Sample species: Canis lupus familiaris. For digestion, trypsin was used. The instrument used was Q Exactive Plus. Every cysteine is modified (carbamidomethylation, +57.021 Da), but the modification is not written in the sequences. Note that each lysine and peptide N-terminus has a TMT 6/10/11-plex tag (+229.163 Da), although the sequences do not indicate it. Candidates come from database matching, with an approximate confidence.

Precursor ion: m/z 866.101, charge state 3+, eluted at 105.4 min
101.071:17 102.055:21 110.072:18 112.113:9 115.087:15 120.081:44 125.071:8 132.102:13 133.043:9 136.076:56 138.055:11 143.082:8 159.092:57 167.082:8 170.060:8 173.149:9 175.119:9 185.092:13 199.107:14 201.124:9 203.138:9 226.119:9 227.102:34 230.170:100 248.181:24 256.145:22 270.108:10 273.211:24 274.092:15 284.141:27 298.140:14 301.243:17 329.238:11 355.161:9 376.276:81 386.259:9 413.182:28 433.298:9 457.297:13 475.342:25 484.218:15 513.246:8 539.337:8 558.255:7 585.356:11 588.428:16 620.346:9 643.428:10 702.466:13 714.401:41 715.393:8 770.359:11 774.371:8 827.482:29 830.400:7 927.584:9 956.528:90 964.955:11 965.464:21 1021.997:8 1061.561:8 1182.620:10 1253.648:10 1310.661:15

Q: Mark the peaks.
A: 230.170 cleaved tag | 956.528 b6 | 159.092 Imm-W | 714.401 b4 | 827.482 b5 | 413.182 PWE internal | 102.055 Imm-E | 101.071 Imm-Q | 301.243 a1 | 484.218 PWEA internal | 298.140 PEA internal | 132.102 y1 | 457.297 b2 | 329.238 b1 | 585.356 b3 | 1182.620 b8 | 1253.648 b9 | 355.161 PEAG internal | 203.138 y2

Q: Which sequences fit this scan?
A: VQQELEPEAGWQTGQPWEAAL
P(correct): 99%